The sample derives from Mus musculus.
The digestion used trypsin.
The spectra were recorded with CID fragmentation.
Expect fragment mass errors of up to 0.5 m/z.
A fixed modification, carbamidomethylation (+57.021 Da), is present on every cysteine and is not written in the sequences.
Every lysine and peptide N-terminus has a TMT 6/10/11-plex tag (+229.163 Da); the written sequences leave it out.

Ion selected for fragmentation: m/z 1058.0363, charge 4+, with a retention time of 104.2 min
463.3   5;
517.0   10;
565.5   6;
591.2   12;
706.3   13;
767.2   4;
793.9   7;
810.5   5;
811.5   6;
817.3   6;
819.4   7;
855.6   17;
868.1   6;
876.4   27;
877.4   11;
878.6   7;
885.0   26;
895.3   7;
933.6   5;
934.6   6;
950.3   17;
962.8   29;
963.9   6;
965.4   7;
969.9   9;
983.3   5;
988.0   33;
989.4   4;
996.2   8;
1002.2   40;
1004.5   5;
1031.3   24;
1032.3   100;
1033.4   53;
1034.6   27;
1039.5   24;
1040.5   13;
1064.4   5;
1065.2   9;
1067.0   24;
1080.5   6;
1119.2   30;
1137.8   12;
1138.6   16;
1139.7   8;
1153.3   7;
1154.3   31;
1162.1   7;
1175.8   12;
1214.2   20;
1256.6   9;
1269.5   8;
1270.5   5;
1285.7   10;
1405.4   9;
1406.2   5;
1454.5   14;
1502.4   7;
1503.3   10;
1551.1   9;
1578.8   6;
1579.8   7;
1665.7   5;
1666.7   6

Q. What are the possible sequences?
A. YGPQYGHPPPPPPPPDYGPHADSPVLMVYGLDQSK - high

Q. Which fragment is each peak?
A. y2 (463.3), b7²⁺ (517.0), y3 (591.2), y4 (706.3), y5 (819.4), b22³⁺ (855.6), y6 (876.4), y6 M+1 (877.4), b6 (895.3), y26³⁺ (1002.2), a7 (1004.5), b27³⁺ (1031.3), b7 (1032.3), b7 M+1 (1033.4), y7 (1039.5), y7 M+1 (1040.5), b30³⁺ (1137.8), y8 (1138.6), y8 M+1 (1139.7), y9 (1269.5), y9 M+1 (1270.5), y24²⁺ (1405.4), y26²⁺ (1502.4), y27²⁺ (1551.1), y12 (1578.8), y12 M+1 (1579.8), y13 (1665.7)

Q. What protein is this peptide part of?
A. Heterogeneous nuclear ribonucleoprotein L (Hnrnpl, Q8R081), residues 356 to 390.

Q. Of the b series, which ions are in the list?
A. b6, b7, b22, b27 and b30.